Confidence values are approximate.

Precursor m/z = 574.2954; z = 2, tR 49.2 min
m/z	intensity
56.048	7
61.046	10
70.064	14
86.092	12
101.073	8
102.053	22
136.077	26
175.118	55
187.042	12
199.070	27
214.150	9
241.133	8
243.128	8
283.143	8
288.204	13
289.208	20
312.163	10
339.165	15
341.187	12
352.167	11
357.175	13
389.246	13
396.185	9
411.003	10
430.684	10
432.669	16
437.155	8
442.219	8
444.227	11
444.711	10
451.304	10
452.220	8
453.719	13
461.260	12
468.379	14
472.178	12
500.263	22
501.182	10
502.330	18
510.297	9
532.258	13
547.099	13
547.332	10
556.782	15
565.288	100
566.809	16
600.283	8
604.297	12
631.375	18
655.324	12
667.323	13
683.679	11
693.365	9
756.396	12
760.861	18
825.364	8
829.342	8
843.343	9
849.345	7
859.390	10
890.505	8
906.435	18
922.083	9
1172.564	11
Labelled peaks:
y1+: 175.118
y2+: 288.204
y3+: 389.246
y4+: 502.330
y5+: 631.375
y7+: 906.435
y7++: 453.719
b3+: 357.175
y7-H2O++: 444.711
b3-H2O+: 339.165
b7-NH3+: 843.343
a1+: 101.073
prec-H2O++: 565.288
E immonium: 102.053
Hits:
#1 QLDC[Carbamidomethyl]ELTLR	0.99
Mods: carbamidomethylation on C4 | Chemical formula: C47H82N14O17S | Precursor error: +5.2 ppm | Share of listed intensity explained: 35% | Cleavages seen: 7 of 8

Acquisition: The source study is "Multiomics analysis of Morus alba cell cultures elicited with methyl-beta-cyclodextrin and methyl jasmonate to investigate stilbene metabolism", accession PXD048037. The sample material stems from Morus alba. Sample details: material: suspension culture cells; extract: total protein, phenol extraction, tryptic digest. The peptides come from proteins digested with trypsin. The peptide ions were fragmented by CID; the mass spectrometer was 6550 iFunnel Q-TOF LC/MS.